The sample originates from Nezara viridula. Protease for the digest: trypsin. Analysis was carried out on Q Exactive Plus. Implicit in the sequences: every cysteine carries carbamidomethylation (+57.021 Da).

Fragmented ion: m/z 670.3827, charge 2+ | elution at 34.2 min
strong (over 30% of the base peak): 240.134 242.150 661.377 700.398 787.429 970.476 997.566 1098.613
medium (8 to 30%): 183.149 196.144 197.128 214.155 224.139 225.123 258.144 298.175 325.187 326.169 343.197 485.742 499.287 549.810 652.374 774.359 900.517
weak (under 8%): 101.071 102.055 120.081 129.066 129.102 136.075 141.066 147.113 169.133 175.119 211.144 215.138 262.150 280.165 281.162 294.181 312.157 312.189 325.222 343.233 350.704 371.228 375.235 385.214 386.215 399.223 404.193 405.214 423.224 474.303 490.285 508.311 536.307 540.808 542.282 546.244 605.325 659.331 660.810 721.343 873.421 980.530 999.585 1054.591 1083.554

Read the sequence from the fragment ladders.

The uncharged mass of the precursor at m/z 670.3827 (2+) is 1338.751 Da.

Here is the y series, read from the C-terminus and starting from water plus a proton (19.018):
y1 175.119: +156.101 = R
y2 262.150: +87.031 = S
y3 375.235: +113.085 = L/I
y4 474.303: +99.068 = V
y6 700.398: +226.095 = maybe E + P; order not shown
y7 787.429: +87.031 = S
y8 900.517: +113.088 = L/I
y9 997.566: +97.049 = P
y10 1098.613: +101.047 = T
From the final y ion to the full peptide (MH+): 241.15 = maybe L/I + Q; order not shown

b ladder, starting at 1.007 for a proton, read from the N-terminus:
b2 242.150: +241.143 = maybe L/I + Q; order not shown
b3 343.197: +101.047 = T

What the steps support is [gap 241.143]TPLS[gap 226.095]VLSR; they leave the rest open. Leu and Ile weigh the same, so both are written L.

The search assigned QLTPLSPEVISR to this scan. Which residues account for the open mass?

- QL: calculated 241.143, observed 241.143
- PE: calculated 226.095, observed 226.095
The peptide's calculated mass is 1338.751 Da.

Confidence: high, 99%
Assignments:
  101.071 a1
  102.055 immonium E
  175.119 y1
  183.149 internal PL-CO
  197.128 internal LT-H2O
  211.144 internal PL
  214.155 a2
  215.138 internal LT
  224.139 b2-H2O
  225.123 b2-NH3
  242.150 b2
  262.150 y2
  280.165 internal PLS-H2O
  294.181 internal LTP-H2O
  298.175 internal PLS
  312.189 internal LTP
  325.187 b3-H2O
  326.169 b3-NH3
  343.197 b3
  350.704 y6²⁺
  375.235 y3
  385.214 y7-H2O²⁺
  399.223 internal TPLS
  423.224 b4-NH3
  474.303 y4
  490.285 y9-H2O²⁺
  499.287 y9²⁺
  536.307 b5-NH3
  540.808 y10-H2O²⁺
  549.810 y10²⁺
  661.377 precursor-H2O²⁺
  700.398 y6
  787.429 y7
  900.517 y8
  997.566 y9
  1098.613 y10
Probably mixed in: GTVIPVDICPGGR (2+, m/z 670.85): b3 258.144, b4 371.228, y4 386.215, y5 546.244, y6 659.331, y7 774.359, y8 873.421, y9 970.476, y10 1083.554